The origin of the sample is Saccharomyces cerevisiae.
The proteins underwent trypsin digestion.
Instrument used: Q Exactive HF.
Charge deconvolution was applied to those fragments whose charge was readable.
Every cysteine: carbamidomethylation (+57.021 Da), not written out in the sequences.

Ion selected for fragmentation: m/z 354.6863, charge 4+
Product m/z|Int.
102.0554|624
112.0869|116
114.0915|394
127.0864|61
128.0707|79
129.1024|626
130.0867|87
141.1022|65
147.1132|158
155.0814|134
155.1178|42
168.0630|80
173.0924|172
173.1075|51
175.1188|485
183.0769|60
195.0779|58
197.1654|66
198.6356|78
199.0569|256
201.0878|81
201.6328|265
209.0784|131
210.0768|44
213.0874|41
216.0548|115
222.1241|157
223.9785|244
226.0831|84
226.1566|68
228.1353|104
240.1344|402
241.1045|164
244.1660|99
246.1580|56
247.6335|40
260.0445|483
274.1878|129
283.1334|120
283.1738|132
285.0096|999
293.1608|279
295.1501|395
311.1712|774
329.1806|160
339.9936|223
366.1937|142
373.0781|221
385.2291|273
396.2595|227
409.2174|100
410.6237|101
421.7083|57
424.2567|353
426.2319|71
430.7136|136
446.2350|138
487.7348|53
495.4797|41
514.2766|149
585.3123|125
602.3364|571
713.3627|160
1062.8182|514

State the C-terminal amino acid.
The residue is arginine (R).

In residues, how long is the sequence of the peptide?
12 residues in total.

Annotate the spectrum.
175.1188: y1 | 201.6328: y3 2+ | 602.3364: y5 | 366.1937: y6 2+ | 430.7136: y7 2+ | 487.7348: y8 2+ | 329.1806: b3 | 385.2291: y3-NH3 | 514.2766: y4-NH3 | 585.3123: y5-NH3 | 293.1608: y5-NH3 2+ | 713.3627: y6-H2O | 421.7083: y7-H2O 2+ | 240.1344: b2-H2O | 311.1712: b3-H2O | 424.2567: b4-H2O | 102.0554: a1 | 112.0869: R-NH3 immonium

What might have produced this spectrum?
- EKALNEEAEARR (99%)

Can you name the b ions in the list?
b3.

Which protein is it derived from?
Large ribosomal subunit protein eL19A (RPL19A, P0CX82), residues 152 to 163.

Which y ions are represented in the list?
y1, y3, y5, y6, y7 and y8.